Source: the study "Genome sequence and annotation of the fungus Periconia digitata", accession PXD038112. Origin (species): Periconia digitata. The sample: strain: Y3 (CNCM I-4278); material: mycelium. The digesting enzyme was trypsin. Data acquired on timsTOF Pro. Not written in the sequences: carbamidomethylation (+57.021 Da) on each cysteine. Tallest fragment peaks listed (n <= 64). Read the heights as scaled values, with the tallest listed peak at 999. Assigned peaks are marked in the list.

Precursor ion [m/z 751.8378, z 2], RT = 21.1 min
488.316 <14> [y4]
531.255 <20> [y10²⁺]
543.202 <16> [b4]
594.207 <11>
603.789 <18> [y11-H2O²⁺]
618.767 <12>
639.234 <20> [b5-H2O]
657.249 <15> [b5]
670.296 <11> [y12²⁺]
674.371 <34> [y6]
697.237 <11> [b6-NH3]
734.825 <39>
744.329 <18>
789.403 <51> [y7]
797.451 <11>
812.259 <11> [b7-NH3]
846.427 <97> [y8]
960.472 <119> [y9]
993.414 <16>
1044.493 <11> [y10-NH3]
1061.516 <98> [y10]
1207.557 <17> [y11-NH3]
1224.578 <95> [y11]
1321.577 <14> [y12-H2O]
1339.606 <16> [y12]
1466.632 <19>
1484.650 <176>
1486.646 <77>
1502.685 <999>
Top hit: YDYTNGDDATIVR (confident, 99%)
Monoisotopic mass: 1501.6685 Da | Precursor error: -5.0 ppm | Bonds covered: 8 of 12